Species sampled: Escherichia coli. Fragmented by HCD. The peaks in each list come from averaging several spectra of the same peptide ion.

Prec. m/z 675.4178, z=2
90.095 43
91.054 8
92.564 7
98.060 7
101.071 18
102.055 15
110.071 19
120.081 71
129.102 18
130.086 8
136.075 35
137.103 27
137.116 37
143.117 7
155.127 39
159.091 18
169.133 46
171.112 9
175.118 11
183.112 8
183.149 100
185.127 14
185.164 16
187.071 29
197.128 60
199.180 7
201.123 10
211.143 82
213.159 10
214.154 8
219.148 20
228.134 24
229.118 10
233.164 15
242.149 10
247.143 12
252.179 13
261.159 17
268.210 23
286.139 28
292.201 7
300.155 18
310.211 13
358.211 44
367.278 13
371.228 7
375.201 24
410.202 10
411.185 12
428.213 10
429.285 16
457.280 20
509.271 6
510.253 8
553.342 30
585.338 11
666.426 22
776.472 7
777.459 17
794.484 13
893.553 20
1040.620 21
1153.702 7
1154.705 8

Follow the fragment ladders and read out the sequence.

Given a precursor m/z of 675.4178 and a charge of 2+, the neutral mass equals 1348.821 Da.

Take water plus a proton (19.018) as the start and read the y series from the C-terminus:
y1 155.127: +136.109 = K(+8.01)
y2 268.210: +113.083 = L/I
y3 367.278: +99.068 = V
y ion 553.342: +186.064 = a gap consistent with W, or A + D, or E + G
y ion 666.426: +113.084 = L/I
y ion 794.484: +128.058 = Q
y ion 893.553: +99.069 = V
y ion 1040.620: +147.067 = F
y ion 1153.702: +113.082 = L/I
From the end of the y ladder to the whole peptide (MH+): 196.13 = a gap consistent with P + V

b series, reading in from the N-terminus, initial value a proton (1.007):
b2 197.128: +196.121 = a gap consistent with P + V
b3 310.211: +113.083 = L/I
b4 457.280: +147.069 = F

These singly charged ions give only part of the sequence: <196.121>LFVQL<186.064>VLK(+8.01). L is written for L/I.

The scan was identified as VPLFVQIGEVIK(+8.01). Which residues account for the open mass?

196.121: VP, 196.121 by calculation
186.064: GE, 186.064 by calculation
Its calculated mass is 1348.821 Da, and the precursor gives 1348.821.

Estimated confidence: 99%
Labelled peaks: 120.08 (imm(F)), 197.13 (b(2)), 169.13 (a(2)), 358.21 (PLF internal), 155.13 (y(1)), 137.12 (y(1)-18), 553.34 (y(5)), 286.14 (GEV internal), 375.20 (FVQ internal), 268.21 (y(2)), 666.43 (y(6)), 1040.62 (y(9)), 457.28 (b(4)), 893.55 (y(8)), 101.07 (imm(Q)), 300.16 (IGE internal), 777.46 (y(7)-17), 429.29 (a(4)), 102.06 (imm(E)), 367.28 (y(3)), 310.21 (b(3)), 794.48 (y(7)), 585.34 (PLFVQ internal), 428.21 (QIGE internal), 1154.71 (y(10)+i), 1153.70 (y(10)), 776.47 (y(7)-18), 292.20 (b(3)-18)